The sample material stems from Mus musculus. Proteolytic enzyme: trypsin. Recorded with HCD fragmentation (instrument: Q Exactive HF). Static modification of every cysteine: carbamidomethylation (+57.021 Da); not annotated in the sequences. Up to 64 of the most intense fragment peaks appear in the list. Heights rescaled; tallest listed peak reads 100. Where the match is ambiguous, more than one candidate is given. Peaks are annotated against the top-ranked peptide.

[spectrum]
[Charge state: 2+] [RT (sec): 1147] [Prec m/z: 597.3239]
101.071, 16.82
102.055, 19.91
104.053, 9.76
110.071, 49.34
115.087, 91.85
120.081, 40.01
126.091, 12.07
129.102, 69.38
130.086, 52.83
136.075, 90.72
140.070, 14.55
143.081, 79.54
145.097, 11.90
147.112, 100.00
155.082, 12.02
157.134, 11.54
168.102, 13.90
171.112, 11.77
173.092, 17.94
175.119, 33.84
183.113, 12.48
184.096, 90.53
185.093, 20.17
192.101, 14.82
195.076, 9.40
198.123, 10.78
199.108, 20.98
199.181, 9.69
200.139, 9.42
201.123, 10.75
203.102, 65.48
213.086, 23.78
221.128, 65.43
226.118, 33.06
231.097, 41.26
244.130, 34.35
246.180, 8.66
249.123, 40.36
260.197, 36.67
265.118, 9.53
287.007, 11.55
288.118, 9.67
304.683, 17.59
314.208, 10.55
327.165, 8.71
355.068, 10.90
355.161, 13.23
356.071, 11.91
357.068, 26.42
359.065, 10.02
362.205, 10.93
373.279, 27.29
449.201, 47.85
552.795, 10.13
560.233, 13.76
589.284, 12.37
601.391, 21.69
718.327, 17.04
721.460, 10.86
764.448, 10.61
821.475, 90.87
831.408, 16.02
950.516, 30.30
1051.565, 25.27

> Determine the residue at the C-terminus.
That is lysine (K).

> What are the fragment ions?
imm(E) = 102.055, a2 = 115.087, y1-H2O = 129.102, y1-NH3 = 130.086, imm(Y) = 136.075, b2 = 143.081, internal-AT-CO = 145.097, y1 = 147.112, internal-AT-H2O = 155.082, internal-AT = 173.092, internal-TE-CO = 203.102, internal-TE-H2O = 213.086, b3-H2O = 226.118, internal-TE = 231.097, b3 = 244.130, y2 = 260.197, internal-TEG = 288.118, b4-H2O = 355.161, y3 = 373.279, internal-GYK(succ) = 449.201, y9-H2O^2+ = 552.795, y4 = 601.391, y5 = 764.448, y6 = 821.475, y7 = 950.516, y8 = 1051.565

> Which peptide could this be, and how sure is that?
AATEGYK(succ)ILK
Confidence in the match: firm
Other contenders: none found

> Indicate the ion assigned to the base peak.
mz=147.112; ion=y1; description=the last residue (K), charge 1+